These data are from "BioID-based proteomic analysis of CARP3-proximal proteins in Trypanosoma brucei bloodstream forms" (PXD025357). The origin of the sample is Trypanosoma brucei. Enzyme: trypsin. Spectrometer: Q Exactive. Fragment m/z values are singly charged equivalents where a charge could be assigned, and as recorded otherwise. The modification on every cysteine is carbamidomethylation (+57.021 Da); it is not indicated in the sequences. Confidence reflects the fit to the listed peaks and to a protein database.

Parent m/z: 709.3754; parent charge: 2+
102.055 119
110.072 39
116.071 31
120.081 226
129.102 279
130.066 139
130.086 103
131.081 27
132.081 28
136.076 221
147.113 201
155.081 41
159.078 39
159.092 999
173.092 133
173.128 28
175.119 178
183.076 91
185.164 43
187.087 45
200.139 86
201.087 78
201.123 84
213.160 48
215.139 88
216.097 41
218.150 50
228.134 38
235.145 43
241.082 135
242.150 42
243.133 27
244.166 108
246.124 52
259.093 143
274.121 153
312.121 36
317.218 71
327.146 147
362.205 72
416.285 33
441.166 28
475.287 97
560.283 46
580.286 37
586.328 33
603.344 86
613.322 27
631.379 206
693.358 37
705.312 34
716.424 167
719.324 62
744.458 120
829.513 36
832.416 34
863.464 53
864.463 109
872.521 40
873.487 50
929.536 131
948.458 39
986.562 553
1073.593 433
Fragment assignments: y(1)+ = 147.113 | y(2)+ = 218.150 | y(3)+ = 317.218 | y(4)+ = 416.285 | y(6)+ = 631.379 | y(7)+ = 744.458 | y(9)+ = 872.521 | y(10)+ = 929.536 | y(11)+ = 986.562 | y(12)+ = 1073.593 | b(2)+ = 159.078 | y(1)-H2O+ = 129.102 | y(1)-NH3+ = 130.086 | y(2)-H2O+ = 200.139 | y(2)-NH3+ = 201.123 | b(3)-H2O+ = 327.146 | a(2)+ = 131.081 | int. SQ = 216.097 | int. QV = 228.134 | int. GAL = 242.150 | int. SW-CO = 246.124 | int. SW = 274.121 | imm(W) = 159.092
Possible peptides:
* ASWSGGGALSQVVAK	99%
Molecular formula: C62H100N18O20
Monoisotopic mass: 1416.7361 Da
Matched intensity: 56%
Bonds covered: 11 of 14
Protein: Argonaute-like protein (Tb10.406.0020, Q389P5)
Residues: 576-590
Taxon: Trypanosoma brucei
Observed mass: 1416.736 Da
Residues the ladder does not order: A1-S2, G7-A8, S10-Q11